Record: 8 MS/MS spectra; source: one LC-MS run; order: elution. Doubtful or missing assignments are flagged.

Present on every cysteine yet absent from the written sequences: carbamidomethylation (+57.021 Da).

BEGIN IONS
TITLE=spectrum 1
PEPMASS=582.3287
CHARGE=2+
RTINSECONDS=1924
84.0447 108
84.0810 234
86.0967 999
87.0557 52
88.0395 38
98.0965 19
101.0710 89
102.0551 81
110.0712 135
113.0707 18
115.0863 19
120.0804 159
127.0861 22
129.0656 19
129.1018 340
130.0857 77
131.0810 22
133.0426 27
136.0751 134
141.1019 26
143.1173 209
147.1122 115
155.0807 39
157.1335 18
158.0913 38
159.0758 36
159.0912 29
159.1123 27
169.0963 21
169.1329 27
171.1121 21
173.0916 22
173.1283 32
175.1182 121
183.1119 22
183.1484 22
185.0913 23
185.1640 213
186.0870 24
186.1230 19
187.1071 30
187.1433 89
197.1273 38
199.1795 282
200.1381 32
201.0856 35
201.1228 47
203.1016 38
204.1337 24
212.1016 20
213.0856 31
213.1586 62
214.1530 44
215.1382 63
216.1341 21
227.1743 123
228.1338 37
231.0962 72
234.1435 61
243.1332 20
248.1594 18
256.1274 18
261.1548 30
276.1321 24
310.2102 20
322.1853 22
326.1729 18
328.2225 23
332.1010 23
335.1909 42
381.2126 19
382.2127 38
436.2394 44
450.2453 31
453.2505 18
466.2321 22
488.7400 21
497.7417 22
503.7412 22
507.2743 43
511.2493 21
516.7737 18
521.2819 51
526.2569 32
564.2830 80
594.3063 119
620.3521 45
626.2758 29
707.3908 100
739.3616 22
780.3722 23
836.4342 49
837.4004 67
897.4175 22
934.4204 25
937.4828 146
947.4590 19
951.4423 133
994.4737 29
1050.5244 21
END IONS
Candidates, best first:
* LLTEISATSTK	99%
Modified residues: none | Precursor error: -1.4 ppm | Source protein: COG complex component COG2 C-terminal domain-containing protein (PHATRDRAFT_44776, B7FVL5) | Organism: Phaeodactylum tricornutum
Identified fragments: y(1) = 147.1122, y(2) = 248.1594, y(3) = 335.1909, y(4) = 436.2394, y(5) = 507.2743, y(6) = 594.3063, y(7) = 707.3908, y(8) = 836.4342, y(9) = 937.4828, b(2) = 227.1743, b(3) = 328.2225, y(1)-H2O = 129.1018, y(1)-NH3 = 130.0857, b(3)-H2O = 310.2102, a(2) = 199.1795, E-H2O immonium = 84.0447, K-NH3 immonium = 84.0810, L/I immonium = 86.0967, E immonium = 102.0551

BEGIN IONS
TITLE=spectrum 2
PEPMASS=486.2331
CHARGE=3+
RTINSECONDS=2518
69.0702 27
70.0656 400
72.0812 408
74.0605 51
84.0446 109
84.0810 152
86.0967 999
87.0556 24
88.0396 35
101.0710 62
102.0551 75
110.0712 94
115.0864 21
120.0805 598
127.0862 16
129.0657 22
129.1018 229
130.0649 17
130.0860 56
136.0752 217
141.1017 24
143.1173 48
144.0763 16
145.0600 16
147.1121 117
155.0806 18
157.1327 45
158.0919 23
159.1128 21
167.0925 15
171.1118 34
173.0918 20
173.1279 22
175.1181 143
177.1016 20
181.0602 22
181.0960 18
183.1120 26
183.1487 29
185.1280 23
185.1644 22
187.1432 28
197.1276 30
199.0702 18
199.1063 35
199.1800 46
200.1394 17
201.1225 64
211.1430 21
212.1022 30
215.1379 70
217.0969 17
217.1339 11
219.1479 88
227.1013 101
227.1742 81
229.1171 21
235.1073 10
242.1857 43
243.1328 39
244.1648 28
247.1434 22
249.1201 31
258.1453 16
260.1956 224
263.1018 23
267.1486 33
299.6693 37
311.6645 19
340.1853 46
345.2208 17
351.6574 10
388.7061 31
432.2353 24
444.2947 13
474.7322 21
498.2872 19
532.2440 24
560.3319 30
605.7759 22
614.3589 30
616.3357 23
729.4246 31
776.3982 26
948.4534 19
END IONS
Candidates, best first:
* VFFDGDSEKAWR	99%
Modified residues: none | Precursor error: -0.6 ppm | Source protein: Nitrate/nitrite transporter (PTTT1_LOCUS48196, A0A8J9X9F9) | Organism: Phaeodactylum tricornutum
Identified fragments: y(1) = 175.1181, y(3) = 432.2353, y(4) = 560.3319, y(6) = 776.3982, y(6)++ = 388.7061, y(8) = 948.4534, y(8)++ = 474.7322, y(9)++ = 532.2440, y(10)++ = 605.7759, b(2) = 247.1434, y(1)-NH3 = 158.0919, a(2) = 219.1479, V immonium = 72.0812, E-H2O immonium = 84.0446, K-NH3 immonium = 84.0810, D immonium = 88.0396, E immonium = 102.0551, F immonium = 120.0805

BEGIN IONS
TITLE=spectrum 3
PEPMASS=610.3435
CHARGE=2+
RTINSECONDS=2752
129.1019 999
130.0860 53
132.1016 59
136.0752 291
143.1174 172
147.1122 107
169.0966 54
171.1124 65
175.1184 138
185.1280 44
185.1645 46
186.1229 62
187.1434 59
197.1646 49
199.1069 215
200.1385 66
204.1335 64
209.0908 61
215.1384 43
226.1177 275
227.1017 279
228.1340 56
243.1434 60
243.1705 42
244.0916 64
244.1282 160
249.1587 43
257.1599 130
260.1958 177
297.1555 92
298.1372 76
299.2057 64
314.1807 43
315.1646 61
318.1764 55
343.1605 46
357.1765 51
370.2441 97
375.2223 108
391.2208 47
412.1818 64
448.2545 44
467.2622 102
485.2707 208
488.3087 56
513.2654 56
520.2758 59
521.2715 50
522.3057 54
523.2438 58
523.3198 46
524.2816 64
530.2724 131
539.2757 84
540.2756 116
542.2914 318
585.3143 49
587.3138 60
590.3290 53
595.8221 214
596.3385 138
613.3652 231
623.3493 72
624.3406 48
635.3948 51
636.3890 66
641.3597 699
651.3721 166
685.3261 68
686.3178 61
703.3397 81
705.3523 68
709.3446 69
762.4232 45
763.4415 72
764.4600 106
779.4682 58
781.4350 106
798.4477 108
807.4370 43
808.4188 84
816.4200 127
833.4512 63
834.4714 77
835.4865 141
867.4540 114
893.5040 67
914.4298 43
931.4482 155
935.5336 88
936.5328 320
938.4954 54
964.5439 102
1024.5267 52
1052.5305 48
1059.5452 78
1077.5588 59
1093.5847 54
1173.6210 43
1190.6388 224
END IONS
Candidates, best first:
* GGGITAQIYAIR	90%
Modified residues: none | Precursor error: +0.3 ppm | Source protein: 40S ribosomal protein S16 (PHATRDRAFT_17519, B7FPK3) | Organism: Phaeodactylum tricornutum
Identified fragments: y(1) = 175.1184, y(4) = 522.3057, y(5) = 635.3948, y(6) = 763.4415, y(7) = 834.4714, y(8) = 935.5336, Y immonium = 136.0752

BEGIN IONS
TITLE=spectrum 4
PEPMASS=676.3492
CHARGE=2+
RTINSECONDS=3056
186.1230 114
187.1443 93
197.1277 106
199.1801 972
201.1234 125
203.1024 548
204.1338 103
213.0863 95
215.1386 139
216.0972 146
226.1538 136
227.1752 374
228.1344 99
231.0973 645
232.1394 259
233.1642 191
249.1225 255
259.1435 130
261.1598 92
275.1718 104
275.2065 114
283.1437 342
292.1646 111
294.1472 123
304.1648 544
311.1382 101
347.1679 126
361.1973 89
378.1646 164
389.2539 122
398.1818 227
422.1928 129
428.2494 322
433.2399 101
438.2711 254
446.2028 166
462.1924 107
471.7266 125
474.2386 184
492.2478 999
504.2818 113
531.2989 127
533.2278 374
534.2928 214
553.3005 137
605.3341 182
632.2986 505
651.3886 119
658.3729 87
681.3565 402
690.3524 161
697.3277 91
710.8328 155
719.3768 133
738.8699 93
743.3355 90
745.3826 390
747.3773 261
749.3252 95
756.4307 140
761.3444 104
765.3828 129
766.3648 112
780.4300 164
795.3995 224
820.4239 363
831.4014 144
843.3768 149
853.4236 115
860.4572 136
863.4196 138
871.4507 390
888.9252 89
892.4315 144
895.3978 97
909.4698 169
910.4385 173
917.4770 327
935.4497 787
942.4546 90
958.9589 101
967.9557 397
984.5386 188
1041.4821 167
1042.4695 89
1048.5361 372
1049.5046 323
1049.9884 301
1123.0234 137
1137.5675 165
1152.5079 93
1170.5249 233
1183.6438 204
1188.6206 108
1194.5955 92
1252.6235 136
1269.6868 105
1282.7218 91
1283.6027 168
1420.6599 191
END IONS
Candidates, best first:
* VGFLDTNLPTM(ox)K	99%
Modified residues: oxidation on M11 | Precursor error: -1.1 ppm | Source protein: Uncharacterized protein (PTTT1_LOCUS33280, A0A8J9T042) | Organism: Phaeodactylum tricornutum
Identified fragments: y(2) = 294.1472, y(4) = 492.2478, y(5) = 605.3341, y(6) = 719.3768, y(7) = 820.4239, y(8) = 935.4497, y(9) = 1048.5361, y(11) = 1252.6235, b(3) = 304.1648, b(8) = 860.4572, y(3)-NH3 = 378.1646, y(4)-CH4SO = 428.2494, y(4)-H2O = 474.2386, y(7)-CH4SO = 756.4307, y(8)-CH4SO = 871.4507, y(9)-CH4SO = 984.5386, y(11)-CH4SO = 1188.6206

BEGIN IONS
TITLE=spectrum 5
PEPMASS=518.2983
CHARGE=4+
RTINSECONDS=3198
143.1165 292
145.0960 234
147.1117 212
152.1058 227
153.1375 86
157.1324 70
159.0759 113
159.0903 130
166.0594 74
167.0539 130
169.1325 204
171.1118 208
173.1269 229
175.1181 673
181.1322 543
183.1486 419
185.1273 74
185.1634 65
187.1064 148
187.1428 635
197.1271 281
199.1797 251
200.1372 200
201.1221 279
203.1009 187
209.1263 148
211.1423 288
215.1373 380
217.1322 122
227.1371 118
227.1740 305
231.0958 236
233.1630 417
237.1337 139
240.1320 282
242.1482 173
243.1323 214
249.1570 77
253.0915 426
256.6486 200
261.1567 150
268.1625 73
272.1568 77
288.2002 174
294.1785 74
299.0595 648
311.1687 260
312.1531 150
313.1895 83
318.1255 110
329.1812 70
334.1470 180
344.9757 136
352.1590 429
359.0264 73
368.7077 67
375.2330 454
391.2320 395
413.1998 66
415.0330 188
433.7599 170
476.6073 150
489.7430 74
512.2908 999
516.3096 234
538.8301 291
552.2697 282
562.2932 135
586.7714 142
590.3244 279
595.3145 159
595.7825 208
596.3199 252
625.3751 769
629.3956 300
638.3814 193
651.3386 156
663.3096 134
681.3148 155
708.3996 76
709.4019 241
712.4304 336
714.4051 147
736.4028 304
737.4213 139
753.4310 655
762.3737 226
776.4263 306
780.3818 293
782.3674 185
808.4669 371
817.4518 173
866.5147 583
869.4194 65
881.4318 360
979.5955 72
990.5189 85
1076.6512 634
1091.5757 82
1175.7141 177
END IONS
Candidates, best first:
* LTESIVHDVPILQIHSIR	99%
Modified residues: none | Precursor error: +0.4 ppm | Source protein: Uncharacterized protein (PTTT1_LOCUS10466, A0A8J9S4M6) | Organism: Phaeodactylum tricornutum
Identified fragments: y(1) = 175.1181, y(2) = 288.2002, y(3) = 375.2330, y(4) = 512.2908, y(4)++ = 256.6486, y(5) = 625.3751, y(5)++ = 313.1895, y(5)+++ = 209.1263, y(6) = 753.4310, y(7) = 866.5147, y(7)++ = 433.7599, y(8) = 979.5955, y(9) = 1076.6512, y(9)++ = 538.8301, y(10) = 1175.7141, y(12)++ = 714.4051, y(12)+++ = 476.6073, b(2) = 215.1373, b(10) = 1091.5757, y(6)-NH3 = 736.4028, y(6)-NH3++ = 368.7077, b(2)-H2O = 197.1271, b(4)-H2O = 413.1998, a(2) = 187.1428, internal DVP = 312.1531, internal TES = 318.1255, internal VHD = 352.1590

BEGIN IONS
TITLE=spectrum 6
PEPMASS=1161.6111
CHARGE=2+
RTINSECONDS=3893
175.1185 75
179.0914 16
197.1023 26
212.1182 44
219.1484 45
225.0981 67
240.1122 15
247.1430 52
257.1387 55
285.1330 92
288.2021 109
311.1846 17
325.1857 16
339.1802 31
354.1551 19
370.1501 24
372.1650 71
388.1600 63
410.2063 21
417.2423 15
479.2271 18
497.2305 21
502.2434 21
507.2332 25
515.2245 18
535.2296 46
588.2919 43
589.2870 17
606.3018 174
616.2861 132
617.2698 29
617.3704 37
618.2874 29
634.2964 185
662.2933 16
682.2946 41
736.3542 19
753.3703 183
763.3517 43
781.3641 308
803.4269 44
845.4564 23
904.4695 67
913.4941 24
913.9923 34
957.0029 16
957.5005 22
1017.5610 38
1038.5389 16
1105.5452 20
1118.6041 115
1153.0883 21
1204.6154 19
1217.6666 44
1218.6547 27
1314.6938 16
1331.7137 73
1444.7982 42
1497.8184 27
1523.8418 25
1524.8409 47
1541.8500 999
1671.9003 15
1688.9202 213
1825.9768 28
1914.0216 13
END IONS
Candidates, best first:
* FVYSHFPINVTLTGETVEIR	99%
Modified residues: none | Precursor error: +0.9 ppm | Source protein: Large ribosomal subunit protein uL6 alpha-beta domain-containing protein (PHATRDRAFT_19025, B7FUB2) | Organism: Phaeodactylum tricornutum
Identified fragments: y(1) = 175.1185, y(2) = 288.2021, y(3) = 417.2423, y(7) = 803.4269, y(8) = 904.4695, y(9) = 1017.5610, y(10) = 1118.6041, y(11) = 1217.6666, y(12) = 1331.7137, y(13) = 1444.7982, y(14) = 1541.8500, y(15) = 1688.9202, y(16) = 1825.9768, y(16)++ = 913.4941, y(17)++ = 957.0029, y(18)++ = 1038.5389, b(2) = 247.1430, b(3) = 410.2063, b(5) = 634.2964, b(6) = 781.3641, b(9) = 1105.5452, b(10) = 1204.6154, y(12)-NH3 = 1314.6938, y(14)-H2O = 1523.8418, y(15)-NH3 = 1671.9003, b(4)-H2O = 479.2271, b(5)-H2O = 616.2861, b(6)-H2O = 763.3517, a(2) = 219.1484, a(5) = 606.3018, a(6) = 753.3703, parent-NH3++ = 1153.0883, internal SH-CO = 197.1023, internal SH = 225.0981, internal HF-CO = 257.1387, internal HF = 285.1330, internal PIN = 325.1857, internal SHF-H2O = 354.1551, internal YSH-H2O = 370.1501, internal SHF = 372.1650, internal YSH = 388.1600, internal YSHF = 535.2296, y(16)++ iso1 = 913.9923, y(17)++ iso1 = 957.5005, y(14)-H2O iso1 = 1524.8409

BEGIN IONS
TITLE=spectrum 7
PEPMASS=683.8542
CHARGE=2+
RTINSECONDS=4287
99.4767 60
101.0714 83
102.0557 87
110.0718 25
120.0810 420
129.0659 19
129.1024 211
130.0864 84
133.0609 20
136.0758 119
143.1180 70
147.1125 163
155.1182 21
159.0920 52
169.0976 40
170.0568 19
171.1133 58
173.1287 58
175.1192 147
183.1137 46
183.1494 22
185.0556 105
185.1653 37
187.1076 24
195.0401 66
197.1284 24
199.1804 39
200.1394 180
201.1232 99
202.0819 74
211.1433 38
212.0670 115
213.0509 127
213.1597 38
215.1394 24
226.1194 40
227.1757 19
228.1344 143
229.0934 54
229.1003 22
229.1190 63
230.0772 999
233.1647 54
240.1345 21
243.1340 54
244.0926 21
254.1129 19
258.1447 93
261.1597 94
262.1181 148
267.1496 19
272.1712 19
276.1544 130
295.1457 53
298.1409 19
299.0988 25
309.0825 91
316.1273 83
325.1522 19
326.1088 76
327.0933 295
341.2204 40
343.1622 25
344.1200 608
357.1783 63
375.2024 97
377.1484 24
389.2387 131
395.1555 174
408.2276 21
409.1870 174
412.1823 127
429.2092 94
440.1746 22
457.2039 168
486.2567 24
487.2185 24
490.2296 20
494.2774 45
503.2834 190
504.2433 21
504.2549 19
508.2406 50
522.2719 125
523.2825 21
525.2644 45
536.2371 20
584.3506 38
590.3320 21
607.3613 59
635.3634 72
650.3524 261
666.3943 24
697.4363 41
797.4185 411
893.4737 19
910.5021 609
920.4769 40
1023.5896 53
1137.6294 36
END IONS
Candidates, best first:
* DNNILFFNLEK	99%
Modified residues: none | Precursor error: +0.7 ppm | Source protein: NADH dehydrogenase subunit 11 (nad11-b, F1DGQ3) | Organism: Phaeodactylum tricornutum
Identified fragments: y(1) = 147.1125, y(2) = 276.1544, y(3) = 389.2387, y(4) = 503.2834, y(5) = 650.3524, y(6) = 797.4185, y(7) = 910.5021, y(8) = 1023.5896, y(9) = 1137.6294, b(2) = 230.0772, b(3) = 344.1200, b(4) = 457.2039, y(1)-H2O = 129.1024, y(1)-NH3 = 130.0864, y(2)-H2O = 258.1447, y(4)-NH3 = 486.2567, y(7)-NH3 = 893.4737, b(2)-H2O = 212.0670, b(2)-NH3 = 213.0509, b(3)-H2O = 326.1088, b(3)-NH3 = 327.0933, b(4)-NH3 = 440.1746, a(2) = 202.0819, a(3) = 316.1273, a(4) = 429.2092, internal IL-CO = 199.1804, internal NI-CO = 200.1394, internal LE-CO = 215.1394, internal IL = 227.1757, internal NI = 228.1344, internal NN = 229.0934, internal LF-CO = 233.1647, internal LE = 243.1340, internal LF = 261.1597, internal FN = 262.1181, internal FF-CO = 267.1496, internal FF = 295.1457, internal NIL = 341.2204, internal NLE = 357.1783, internal FNL = 375.2024, internal LFF = 408.2276, internal FFN = 409.1870, internal FNLE = 504.2433, internal LFFN = 522.2719, E immonium = 102.0557, F immonium = 120.0810

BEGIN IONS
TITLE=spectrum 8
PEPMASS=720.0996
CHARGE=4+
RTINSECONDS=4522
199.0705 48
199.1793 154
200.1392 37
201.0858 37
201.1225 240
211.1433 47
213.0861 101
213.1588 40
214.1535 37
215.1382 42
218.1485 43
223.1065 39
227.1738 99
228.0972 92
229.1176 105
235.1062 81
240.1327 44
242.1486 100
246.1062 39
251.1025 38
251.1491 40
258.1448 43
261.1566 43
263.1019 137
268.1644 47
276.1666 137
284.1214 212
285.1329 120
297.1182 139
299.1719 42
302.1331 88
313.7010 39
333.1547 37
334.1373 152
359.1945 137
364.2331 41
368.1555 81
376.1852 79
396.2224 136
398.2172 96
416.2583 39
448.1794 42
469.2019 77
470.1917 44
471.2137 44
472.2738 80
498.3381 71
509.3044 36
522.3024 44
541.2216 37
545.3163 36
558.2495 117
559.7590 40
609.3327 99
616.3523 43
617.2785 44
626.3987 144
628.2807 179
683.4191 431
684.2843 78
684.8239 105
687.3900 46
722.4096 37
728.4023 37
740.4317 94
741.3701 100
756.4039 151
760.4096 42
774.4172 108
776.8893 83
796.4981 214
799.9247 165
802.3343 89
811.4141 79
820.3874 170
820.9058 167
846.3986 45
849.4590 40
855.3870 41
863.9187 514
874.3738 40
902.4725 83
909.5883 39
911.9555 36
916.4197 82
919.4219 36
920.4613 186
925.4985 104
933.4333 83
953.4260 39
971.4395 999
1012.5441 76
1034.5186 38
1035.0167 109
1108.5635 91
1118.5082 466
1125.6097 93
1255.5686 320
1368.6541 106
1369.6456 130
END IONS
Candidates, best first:
* YGALQEEFSTELIM(ox)NMSLRSEEKR	35%
* YGALQEEFSTELIMNM(ox)SLRSEEKR	20%
Positional isomers that this scan does not fully resolve.
Identified fragments (first sequence): b(11) = 1255.5686, b(12) = 1368.6541, y(17)-H2O++ = 1035.0167, b(12) iso1 = 1369.6456

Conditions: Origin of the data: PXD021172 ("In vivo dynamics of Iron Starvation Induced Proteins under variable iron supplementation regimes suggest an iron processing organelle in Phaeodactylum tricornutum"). Taxon: Phaeodactylum tricornutum. Sample details: material: cells. The proteins had been digested by trypsin. Tandem mass spectra were obtained on Q Exactive Plus.